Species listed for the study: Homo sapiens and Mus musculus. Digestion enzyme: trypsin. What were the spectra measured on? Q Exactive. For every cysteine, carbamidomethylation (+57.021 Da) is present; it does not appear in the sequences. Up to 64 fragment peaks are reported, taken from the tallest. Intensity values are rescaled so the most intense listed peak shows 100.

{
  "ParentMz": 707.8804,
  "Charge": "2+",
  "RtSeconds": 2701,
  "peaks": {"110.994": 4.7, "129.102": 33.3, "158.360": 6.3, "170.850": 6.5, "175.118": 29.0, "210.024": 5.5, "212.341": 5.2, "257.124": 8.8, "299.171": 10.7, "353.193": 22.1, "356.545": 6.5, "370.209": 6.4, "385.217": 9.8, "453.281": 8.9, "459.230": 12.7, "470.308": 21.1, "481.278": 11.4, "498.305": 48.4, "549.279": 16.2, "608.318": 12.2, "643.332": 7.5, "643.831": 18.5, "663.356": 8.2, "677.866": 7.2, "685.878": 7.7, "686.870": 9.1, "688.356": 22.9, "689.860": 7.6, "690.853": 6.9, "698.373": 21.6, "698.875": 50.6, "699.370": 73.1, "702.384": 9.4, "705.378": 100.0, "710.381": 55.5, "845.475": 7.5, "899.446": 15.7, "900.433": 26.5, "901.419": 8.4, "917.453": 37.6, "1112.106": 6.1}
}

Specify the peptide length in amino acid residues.
Residue count: 13.

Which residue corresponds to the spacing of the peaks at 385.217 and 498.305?
The gap comes to 113.088. The residue that fits is leucine or isoleucine (L/I), residue mass 113.084.

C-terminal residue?
Residue: arginine (R).

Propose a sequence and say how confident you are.
KANAIPDGPRGYR
Reliability: secure, 99%

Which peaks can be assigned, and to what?
175.118: y1; 257.124: int ANA; 299.171: int NAI; 353.193: y6++; 370.209: int ANAI; 385.217: b4; 459.230: y8++; 470.308: a5; 481.278: b5-NH3; 498.305: b5; 608.318: y11++; 643.831: y12++; 688.356: y6-NH3; 698.875: precursor-H2O++; 699.370: precursor-NH3++; 705.378: y6; 710.381: b7; 899.446: y8-H2O; 900.433: y8-NH3; 917.453: y8

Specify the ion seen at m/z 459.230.
The peak at m/z 459.230 is y8++: the last 8 residues (PDGPRGYR), charge 2+.

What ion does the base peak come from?
m/z 705.378 is y6: the last 6 residues (GPRGYR), charge 1+.

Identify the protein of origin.
Tyrosine--tRNA ligase, mitochondrial (YARS2, Q9Y2Z4, Homo sapiens), residues 415 to 427 (not unique: other genes encoding it, 1).

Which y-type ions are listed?
y1, y6, y8, y11 and y12.